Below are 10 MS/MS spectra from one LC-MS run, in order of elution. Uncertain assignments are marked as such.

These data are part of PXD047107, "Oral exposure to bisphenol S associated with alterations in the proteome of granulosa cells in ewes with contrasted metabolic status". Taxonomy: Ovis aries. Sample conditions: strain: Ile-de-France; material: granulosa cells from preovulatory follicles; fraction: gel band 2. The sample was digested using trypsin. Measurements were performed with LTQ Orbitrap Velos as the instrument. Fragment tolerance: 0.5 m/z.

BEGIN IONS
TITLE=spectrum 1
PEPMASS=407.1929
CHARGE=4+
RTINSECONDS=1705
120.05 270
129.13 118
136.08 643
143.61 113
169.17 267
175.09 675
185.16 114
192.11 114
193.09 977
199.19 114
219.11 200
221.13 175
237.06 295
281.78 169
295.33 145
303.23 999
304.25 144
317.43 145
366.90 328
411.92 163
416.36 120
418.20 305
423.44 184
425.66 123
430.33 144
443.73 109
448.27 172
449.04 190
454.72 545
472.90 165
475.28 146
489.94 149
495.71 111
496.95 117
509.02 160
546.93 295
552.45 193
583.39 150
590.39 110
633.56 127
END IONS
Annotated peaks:
120.05: immonium F
136.08: immonium Y
175.09: y1
237.06: a2
303.23: y2
366.90: y6^2
418.20: y3
423.44: y7^2
454.72: y11^3
496.95: y8^2
Proposed sequence: TYDSEFLVSKDKR plus a calcium ion in place of two protons (+37.947 Da), site not determined 90%

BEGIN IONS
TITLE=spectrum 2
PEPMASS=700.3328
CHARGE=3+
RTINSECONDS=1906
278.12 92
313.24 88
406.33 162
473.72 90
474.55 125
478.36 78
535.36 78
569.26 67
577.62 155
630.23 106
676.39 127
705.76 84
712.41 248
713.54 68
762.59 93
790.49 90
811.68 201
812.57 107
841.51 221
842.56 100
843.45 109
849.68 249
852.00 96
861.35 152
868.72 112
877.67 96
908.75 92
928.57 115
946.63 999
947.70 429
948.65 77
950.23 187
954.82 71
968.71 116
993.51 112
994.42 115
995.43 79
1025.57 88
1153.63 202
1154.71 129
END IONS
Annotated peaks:
406.33: y4
473.72: y9^2
478.36: b4
535.36: y5
577.62: b10^2
630.23: y12^2
705.76: y13^2
762.59: y7
811.68: y15^2
841.51: b7
842.56: b7 isotope
849.68: y8
868.72: y16^2
928.57: y9-H2O
946.63: y9
947.70: y9 isotope
950.23: y17^2
993.51: y18^2
1025.57: b9
1153.63: b10
1154.71: b10 isotope
Proposed sequence: ISYNPDEPSKPSNIESATK, carrying a sodium ion in place of a proton (+21.982 Da) at an undetermined site 90%

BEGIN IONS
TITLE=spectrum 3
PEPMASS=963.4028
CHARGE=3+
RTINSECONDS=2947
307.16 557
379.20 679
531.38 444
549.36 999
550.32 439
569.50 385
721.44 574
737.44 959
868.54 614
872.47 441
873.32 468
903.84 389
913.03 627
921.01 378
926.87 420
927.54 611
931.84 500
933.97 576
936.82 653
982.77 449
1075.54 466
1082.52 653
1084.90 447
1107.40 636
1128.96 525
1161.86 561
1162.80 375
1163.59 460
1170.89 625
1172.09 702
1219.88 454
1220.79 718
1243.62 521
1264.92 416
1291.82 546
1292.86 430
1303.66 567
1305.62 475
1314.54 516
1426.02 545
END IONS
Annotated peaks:
307.16: y2
549.36: y4
550.32: y4 isotope
721.44: y6
868.54: y7
903.84: b16^2
1082.52: y9
1084.90: b19^2
1107.40: y19^2
1170.89: b21^2
1219.88: y10
1264.92: y22^2
1291.82: b23^2
1314.54: y23^2
Proposed sequence: TC[Carbamidomethyl]VADESHAGC[Carbamidomethyl]DKSLHTLFGDELC[Carbamidomethyl]K with a calcium ion in place of two protons (+37.947 Da); the site is not settled 40% / none of these 60%

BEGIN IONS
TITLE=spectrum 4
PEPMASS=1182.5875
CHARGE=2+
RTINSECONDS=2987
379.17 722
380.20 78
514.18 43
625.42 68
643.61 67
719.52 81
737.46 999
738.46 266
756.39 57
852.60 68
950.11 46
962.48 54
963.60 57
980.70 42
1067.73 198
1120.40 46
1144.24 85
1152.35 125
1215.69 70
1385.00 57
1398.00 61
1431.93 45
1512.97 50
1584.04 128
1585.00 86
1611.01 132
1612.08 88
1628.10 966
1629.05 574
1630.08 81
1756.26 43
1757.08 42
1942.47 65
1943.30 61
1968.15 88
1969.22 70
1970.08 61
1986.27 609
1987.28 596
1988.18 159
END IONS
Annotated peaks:
379.17: y3
380.20: y3 isotope
719.52: y7-H2O
737.46: y7
738.46: y7 isotope
756.39: b7-H2O
852.60: y8
962.48: y9-H2O
963.60: y9-NH3
980.70: y9
1067.73: y19^2
1385.00: b12
1512.97: b13
1611.01: b14-NH3
1612.08: b14-NH3 isotope
1628.10: b14
1629.05: b14 isotope
1968.15: b18-H2O
1986.27: b18
1987.28: b18 isotope
Proposed sequence: TEK[Methyl]GGWTVIQNRQDGSVDFGR 15% / TEKGGWTVIQNR[Methyl]QDGSVDFGR 15% / none of these 70%

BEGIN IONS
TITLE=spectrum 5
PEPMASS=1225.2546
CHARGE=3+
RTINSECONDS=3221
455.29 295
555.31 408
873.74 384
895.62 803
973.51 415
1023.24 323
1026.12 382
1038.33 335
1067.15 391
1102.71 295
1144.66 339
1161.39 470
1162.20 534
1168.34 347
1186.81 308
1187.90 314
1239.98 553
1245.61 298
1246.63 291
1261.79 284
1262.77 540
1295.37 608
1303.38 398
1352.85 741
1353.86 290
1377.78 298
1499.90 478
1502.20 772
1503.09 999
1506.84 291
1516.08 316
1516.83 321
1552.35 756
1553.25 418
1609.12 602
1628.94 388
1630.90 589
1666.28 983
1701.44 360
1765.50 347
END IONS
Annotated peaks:
455.29: b4-H2O
973.51: y9
1102.71: y10
1161.39: b19^2
1239.98: y11
1245.61: a11
1352.85: y12
1353.86: y12 isotope
1502.20: y25^2
1506.84: b13-NH3
1516.08: y13
1609.12: b27^2
1628.94: y14
Proposed sequence: DNENVVNEYSSHLEKHQLYIHETVNSNIPTK + a sodium ion in place of a proton (+21.982 Da) (site open) 40% / none of these 60%

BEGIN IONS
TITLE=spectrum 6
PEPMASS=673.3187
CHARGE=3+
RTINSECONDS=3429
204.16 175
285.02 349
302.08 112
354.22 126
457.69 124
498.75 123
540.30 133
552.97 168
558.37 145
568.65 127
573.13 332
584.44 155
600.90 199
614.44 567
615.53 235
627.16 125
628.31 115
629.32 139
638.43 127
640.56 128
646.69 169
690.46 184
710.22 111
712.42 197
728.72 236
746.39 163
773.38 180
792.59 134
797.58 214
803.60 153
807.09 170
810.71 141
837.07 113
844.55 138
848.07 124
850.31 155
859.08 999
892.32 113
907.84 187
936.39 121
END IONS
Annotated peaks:
204.16: y2
302.08: b2
498.75: y10^2
540.30: y5
600.90: y12^2
690.46: b5
712.42: y7
810.71: y15^2
859.08: y16^2
936.39: b17^2
Proposed sequence: WDPYKQGFGNIATNAEGK with a sodium ion in place of a proton (+21.982 Da) (unlocalised) 90%

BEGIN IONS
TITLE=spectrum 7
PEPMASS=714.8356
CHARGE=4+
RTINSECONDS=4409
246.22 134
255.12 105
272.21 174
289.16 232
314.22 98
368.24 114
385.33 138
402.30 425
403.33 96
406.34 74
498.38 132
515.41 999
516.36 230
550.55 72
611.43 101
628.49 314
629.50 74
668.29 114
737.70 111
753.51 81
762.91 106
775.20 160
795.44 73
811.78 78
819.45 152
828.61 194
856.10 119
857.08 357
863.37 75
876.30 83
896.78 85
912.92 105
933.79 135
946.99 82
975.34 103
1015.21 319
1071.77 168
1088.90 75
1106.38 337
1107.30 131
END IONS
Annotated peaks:
272.21: y2-NH3
289.16: y2
385.33: y3-NH3
402.30: y3
403.33: y3 isotope
498.38: y4-NH3
515.41: y4
516.36: y4 isotope
611.43: y5-NH3
628.49: y5
629.50: y5 isotope
775.20: y19^3
819.45: a7 or b20^3
828.61: y7
857.08: b21^3
863.37: y14^2
876.30: b14^2
933.79: b15^2
1015.21: b16^2
1071.77: b17^2
Proposed sequence: C[Propionamide]C[Carbamidomethyl]AKPESERMPC[Carbamidomethyl]TEDYLSLILNR 70% / none of these 30%

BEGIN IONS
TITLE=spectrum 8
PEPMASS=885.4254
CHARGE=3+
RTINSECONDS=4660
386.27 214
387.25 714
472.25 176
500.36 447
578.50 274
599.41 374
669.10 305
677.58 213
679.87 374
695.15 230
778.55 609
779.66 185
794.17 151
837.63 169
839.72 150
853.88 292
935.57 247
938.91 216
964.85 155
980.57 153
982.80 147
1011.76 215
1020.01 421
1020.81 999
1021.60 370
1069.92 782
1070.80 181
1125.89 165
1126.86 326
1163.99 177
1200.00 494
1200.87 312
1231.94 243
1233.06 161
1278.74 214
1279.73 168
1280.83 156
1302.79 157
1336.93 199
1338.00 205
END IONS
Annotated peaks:
386.27: b3-H2O
500.36: b4-NH3
578.50: y4
599.41: b5-NH3
669.10: y12^2
677.58: y5
778.55: y6
779.66: y6 isotope
794.17: y14^2
938.91: b16^2 or y16^2
980.57: b17-H2O^2
1020.01: y17^2
1069.92: y18^2
1200.00: y20^2
1231.94: b21-H2O^2
1336.93: y12
1338.00: y12 isotope
Proposed sequence: QQFLVYC[Carbamidomethyl]EIDGSGNGWTVFQKR plus a sodium ion in place of a proton (+21.982 Da), site not determined 90%

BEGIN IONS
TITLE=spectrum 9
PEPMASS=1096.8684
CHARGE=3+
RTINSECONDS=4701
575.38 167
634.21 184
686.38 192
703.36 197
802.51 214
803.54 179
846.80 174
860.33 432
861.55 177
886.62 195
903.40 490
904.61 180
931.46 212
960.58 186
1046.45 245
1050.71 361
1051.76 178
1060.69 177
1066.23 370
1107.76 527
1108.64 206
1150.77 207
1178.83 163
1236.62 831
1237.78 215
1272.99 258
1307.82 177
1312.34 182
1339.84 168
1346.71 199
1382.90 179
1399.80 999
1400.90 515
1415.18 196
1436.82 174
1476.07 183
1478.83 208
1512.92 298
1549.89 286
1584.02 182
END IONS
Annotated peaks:
575.38: y5
686.38: y6-NH3 or y18^3
703.36: y6
802.51: y7
860.33: b7
903.40: y8
1046.45: b8
1050.71: y9
1051.76: y9 isotope
1107.76: y10
1108.64: y10 isotope
1236.62: y11
1237.78: y11 isotope
1346.71: b11
1399.80: y12
1400.90: y12 isotope
1478.83: b25^2
1512.92: y13
1584.02: y14
Proposed sequence: LLIEM[Oxidation]EDWKGDKVMAIYEGFTVQNEANK selected as M+1 95%

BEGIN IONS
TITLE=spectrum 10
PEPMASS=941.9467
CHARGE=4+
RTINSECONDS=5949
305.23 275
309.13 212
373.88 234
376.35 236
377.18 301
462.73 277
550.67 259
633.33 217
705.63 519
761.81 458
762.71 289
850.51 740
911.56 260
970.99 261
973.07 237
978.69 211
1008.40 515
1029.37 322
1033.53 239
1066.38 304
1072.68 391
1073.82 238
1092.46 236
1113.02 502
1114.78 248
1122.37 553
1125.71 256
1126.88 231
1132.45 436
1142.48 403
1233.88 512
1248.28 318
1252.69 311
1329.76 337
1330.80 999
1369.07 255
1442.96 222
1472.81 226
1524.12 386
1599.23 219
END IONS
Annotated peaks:
305.23: y3
309.13: b4-H2O
705.63: b16^2
850.51: y8
978.69: y9
1008.40: y19^2
1029.37: b12
1072.68: y20^2
1122.37: y21^2
1125.71: y10
1126.88: y10 isotope
1329.76: y12
1369.07: y26^2
1442.96: y13
Proposed sequence: TGPAASTLSDGAAAEALVESSEVAVIGFFKDVESDSAK and a calcium ion in place of two protons (+37.947 Da), position not fixed by the fragments 40% / none of these 60%